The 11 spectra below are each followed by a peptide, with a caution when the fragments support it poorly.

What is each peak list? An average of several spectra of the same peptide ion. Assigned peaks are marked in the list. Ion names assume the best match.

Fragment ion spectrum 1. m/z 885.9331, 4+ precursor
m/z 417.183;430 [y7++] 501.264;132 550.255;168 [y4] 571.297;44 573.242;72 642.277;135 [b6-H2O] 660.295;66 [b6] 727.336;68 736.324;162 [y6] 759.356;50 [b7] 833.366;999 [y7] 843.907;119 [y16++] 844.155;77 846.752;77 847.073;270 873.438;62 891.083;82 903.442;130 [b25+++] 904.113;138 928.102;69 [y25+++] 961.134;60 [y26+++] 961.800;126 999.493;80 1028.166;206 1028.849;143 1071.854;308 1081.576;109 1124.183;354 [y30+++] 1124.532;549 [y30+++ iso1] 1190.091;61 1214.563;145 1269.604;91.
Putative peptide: AVC[Carbamidomethyl]ESLVIVEYVDETFHHGAAPGILPADPYDR
P(correct): 60%

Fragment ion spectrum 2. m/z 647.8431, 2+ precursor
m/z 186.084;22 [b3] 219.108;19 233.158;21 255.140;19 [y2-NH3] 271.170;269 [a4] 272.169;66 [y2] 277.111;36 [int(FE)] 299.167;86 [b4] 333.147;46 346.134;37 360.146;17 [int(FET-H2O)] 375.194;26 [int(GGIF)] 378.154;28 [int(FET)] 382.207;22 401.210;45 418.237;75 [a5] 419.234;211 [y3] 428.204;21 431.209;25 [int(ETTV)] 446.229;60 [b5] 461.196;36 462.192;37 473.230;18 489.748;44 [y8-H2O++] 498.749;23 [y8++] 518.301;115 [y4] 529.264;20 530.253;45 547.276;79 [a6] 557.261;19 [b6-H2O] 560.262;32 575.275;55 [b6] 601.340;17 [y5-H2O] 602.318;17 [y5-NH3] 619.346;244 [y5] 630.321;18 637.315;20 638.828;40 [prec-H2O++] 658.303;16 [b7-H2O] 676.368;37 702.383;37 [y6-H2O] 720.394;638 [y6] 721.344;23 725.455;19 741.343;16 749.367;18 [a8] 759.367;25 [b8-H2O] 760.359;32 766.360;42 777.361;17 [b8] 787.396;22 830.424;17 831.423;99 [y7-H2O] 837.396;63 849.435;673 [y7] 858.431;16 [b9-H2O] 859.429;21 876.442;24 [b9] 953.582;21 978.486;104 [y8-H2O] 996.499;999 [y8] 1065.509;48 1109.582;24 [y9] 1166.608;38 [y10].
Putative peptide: AGGIFETTVFPR
P(correct): 99%
Formula: C60H91N15O17

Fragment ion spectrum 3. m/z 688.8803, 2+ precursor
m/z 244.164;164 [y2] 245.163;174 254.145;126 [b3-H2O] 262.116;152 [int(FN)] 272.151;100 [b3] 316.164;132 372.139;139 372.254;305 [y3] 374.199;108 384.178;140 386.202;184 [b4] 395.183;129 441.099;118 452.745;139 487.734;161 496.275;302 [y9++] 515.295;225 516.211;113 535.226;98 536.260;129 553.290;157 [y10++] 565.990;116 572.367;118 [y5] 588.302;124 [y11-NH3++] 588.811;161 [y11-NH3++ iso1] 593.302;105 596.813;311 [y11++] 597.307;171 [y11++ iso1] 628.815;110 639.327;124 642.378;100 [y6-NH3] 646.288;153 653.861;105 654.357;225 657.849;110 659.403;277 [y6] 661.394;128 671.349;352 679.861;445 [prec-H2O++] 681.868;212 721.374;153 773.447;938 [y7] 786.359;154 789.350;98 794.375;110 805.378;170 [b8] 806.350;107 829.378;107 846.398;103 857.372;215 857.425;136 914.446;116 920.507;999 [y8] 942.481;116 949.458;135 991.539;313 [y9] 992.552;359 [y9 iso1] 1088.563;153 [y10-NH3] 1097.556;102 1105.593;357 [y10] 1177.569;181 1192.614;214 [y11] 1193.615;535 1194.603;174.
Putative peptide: ALSNAFNSSLKPK
P(correct): 99%
Formula: C61H101N17O19

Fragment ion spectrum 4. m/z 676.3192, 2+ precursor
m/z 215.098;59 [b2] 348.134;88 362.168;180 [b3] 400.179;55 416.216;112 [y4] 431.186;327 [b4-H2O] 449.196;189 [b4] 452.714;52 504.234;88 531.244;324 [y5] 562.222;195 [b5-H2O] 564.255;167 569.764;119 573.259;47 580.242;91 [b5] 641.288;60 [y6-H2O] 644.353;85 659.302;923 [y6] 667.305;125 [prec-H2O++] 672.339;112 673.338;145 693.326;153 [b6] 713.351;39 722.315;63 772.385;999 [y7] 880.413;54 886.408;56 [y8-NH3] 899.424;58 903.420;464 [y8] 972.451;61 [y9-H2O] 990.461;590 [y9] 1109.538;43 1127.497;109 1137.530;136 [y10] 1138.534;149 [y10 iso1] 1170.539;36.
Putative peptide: DVFSMIQDSPGR
P(correct): 99%
Formula: C57H90N16O20S

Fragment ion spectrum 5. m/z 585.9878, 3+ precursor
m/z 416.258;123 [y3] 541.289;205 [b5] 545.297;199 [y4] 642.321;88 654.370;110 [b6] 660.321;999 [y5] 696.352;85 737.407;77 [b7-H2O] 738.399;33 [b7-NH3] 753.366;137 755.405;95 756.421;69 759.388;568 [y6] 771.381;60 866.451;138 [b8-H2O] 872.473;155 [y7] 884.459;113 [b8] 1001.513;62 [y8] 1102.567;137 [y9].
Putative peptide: AVLQEITELVDEQLR
P(correct): 99%
Formula: C76H130N20O27

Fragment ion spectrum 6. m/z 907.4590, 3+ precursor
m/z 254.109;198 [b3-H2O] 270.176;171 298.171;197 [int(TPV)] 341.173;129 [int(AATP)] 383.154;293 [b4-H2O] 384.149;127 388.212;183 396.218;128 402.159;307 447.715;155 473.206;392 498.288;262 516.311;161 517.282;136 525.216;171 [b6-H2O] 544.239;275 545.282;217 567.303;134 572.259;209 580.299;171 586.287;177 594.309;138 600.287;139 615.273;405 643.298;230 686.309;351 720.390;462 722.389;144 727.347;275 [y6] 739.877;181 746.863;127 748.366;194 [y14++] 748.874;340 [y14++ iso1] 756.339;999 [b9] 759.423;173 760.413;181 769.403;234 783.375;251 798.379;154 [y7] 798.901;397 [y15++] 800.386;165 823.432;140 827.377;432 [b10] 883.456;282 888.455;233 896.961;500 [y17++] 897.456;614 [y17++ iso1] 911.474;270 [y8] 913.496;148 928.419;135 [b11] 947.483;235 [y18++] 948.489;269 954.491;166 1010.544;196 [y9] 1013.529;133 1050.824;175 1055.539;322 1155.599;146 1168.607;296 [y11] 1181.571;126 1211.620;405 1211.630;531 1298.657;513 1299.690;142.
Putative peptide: [Acetyl]-AASEAAAAAATPVTPTEGTVIAIHSLEE
P(correct): 90%
Formula: C117H190N30O44

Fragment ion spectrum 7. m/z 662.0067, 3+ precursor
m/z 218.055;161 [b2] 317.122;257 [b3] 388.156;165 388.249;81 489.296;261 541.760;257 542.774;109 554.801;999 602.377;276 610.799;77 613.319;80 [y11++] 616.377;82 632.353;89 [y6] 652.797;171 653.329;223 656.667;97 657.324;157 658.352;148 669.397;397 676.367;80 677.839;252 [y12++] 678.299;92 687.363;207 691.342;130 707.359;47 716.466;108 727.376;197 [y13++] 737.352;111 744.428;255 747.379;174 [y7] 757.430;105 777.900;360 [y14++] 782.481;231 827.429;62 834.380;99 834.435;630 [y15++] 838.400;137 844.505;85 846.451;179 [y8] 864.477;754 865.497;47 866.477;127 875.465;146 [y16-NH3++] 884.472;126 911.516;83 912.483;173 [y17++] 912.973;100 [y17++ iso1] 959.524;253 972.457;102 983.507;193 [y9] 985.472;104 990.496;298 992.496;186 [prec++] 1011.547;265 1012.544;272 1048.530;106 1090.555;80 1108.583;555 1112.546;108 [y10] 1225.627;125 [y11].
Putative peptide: C[Carbamidomethyl]GVLTVEIEHVDAATLEK
P(correct): 99%
Formula: C85H142N22O30S

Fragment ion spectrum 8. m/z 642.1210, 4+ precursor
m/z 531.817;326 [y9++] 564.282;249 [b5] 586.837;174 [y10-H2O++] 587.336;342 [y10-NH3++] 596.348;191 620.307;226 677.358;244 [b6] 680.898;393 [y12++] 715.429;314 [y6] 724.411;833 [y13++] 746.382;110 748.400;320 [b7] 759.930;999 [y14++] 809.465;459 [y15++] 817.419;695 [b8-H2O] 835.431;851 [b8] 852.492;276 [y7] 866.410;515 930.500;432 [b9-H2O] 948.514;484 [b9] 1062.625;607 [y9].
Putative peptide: ALNHQIASIVASGIQPLHNLTVLR
P(correct): 90%
Formula: C114H193N35O32

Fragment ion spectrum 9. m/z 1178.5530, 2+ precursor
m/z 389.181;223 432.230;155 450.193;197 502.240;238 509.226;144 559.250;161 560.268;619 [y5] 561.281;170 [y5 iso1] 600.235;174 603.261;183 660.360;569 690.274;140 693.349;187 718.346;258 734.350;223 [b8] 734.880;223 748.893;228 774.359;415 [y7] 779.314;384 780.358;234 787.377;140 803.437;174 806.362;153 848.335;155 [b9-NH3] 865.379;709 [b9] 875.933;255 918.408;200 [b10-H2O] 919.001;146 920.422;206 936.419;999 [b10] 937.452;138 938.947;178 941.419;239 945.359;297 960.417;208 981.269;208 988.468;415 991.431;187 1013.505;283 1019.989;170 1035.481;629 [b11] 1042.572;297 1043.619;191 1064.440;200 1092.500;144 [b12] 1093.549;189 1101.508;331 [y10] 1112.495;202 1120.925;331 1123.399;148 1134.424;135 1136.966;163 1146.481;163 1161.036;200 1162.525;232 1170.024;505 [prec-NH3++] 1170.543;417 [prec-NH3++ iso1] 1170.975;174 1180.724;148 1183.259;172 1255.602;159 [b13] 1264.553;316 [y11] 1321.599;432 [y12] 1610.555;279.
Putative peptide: AGGTVFSNMAVGYNNVDVEAANR
P(correct): 90%
Formula: C99H154N30O35S

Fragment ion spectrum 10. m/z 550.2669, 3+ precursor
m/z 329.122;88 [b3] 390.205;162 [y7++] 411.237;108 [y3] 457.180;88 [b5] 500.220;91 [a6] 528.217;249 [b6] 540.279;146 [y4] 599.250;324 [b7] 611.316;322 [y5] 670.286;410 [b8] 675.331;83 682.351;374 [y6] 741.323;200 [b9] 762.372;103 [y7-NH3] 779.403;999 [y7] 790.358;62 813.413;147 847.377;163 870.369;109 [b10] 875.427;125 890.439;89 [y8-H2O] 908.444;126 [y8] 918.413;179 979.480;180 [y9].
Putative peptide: APC[Carbamidomethyl]AGAAAAEPAAEHVR
P(correct): 98%
Formula: C68H109N23O23S

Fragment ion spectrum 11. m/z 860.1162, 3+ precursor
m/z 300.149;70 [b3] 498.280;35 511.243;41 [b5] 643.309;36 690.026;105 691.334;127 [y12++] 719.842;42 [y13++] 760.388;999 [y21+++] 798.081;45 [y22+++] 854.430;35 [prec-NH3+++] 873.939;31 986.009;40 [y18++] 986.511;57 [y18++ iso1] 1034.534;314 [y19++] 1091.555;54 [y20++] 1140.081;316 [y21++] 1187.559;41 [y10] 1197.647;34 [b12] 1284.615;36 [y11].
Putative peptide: DAIPNPPKPPLGPPPSFTAFNFEK
P(correct): 90%
Formula: C123H180N28O33

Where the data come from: The specimen is from Zea mays. Precursor fragmentation: CID.